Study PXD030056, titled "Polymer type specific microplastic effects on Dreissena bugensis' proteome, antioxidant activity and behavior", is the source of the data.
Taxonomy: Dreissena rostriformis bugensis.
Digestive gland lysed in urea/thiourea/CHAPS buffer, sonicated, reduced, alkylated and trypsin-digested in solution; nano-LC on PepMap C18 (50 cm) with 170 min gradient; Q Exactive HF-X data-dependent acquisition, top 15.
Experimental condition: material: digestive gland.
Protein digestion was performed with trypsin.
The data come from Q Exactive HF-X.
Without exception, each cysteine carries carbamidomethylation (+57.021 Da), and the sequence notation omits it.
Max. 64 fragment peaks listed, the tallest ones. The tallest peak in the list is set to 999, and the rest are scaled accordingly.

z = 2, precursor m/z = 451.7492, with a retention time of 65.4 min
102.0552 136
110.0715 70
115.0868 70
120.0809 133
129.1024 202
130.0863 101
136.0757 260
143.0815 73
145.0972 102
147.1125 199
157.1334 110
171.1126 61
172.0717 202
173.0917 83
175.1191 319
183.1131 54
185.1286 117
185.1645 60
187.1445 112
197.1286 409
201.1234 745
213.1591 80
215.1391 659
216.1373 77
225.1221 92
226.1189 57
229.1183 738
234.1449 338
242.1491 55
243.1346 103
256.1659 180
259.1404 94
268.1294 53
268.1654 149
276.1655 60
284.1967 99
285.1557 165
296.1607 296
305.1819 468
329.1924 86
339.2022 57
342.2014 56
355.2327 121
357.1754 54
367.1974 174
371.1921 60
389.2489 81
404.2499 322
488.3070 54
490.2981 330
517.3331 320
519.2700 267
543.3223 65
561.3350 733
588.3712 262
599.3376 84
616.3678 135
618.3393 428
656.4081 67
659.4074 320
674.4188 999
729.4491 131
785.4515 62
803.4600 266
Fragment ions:
175.1191	y1 +R
519.2700	y5
618.3393	y6 +V
172.0717	b2 +NG
285.1557	b3 +I
268.1294	b3-NH3
367.1974	b4-NH3
Match: NGIVGMVGR [90%]
Mods: none
Chemical formula: C37H67N13O11S
Calculated mass: 901.4804 Da
Error: +3.8 ppm
Matched intensity: 12%
Bond coverage: 4 of 8
Protein match: Cysteine synthase 1 (DPMN_094636, A0A9D4R310)
Residues: 230-238
Measured neutral mass: 901.484 Da